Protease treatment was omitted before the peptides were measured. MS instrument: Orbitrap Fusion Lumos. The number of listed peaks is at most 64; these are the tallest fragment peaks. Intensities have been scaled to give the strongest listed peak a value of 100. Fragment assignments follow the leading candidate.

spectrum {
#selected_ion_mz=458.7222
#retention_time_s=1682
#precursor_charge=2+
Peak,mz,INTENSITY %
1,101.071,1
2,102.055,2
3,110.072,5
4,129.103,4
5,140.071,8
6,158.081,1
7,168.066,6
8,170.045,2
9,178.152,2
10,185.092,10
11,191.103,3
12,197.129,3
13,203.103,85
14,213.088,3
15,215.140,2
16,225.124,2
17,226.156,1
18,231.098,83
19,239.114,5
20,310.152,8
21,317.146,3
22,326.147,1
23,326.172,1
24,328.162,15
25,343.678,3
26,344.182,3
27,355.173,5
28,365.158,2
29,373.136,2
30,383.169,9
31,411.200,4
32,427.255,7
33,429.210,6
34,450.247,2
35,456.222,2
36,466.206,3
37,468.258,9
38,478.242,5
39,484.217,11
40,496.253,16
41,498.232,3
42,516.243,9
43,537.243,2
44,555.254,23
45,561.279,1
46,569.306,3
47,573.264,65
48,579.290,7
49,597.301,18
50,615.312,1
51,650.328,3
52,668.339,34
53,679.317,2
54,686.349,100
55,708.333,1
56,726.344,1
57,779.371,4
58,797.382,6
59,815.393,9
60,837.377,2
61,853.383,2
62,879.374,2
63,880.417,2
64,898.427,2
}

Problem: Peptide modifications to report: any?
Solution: Modifications to report: none.

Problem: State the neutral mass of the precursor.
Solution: Subtract 1.00728 from the m/z and multiply the result by 2: 915.430 Da.

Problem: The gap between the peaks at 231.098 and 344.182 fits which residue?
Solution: A gap of 113.084 fits leucine or isoleucine (L/I), residue mass 113.084.

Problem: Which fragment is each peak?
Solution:
191.103,y2 +TA
328.162,y3 +H
429.210,y4 +T
516.243,y5 +S
573.264,y6 +G
686.349,y7 +L
343.678,y7(2+)
815.393,y8 +E
231.098,b2 +TE
344.182,b3 +L
726.344,b7
310.152,y3-H2O
411.200,y4-H2O
498.232,y5-H2O
555.254,y6-H2O
668.339,y7-H2O
797.382,y8-H2O
213.088,b2-H2O
326.172,b3-H2O
708.333,b7-H2O
203.103,a2
239.114,TH internal
326.147,STH internal
383.169,GSTH internal
102.055,E immonium
110.072,H immonium

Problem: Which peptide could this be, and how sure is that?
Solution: TELGSTHTA
Assignment confidence: 0.99

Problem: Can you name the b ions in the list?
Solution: b2, b3 and b7.

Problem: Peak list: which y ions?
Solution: y2, y3, y4, y5, y6, y7 and y8.

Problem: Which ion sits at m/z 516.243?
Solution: The m/z 516.243 peak is y5, meaning the last 5 residues (STHTA), charge 1+.

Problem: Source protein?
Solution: Mitochondrial antiviral-signaling protein (MAVS, Q7Z434), residues 200 to 208.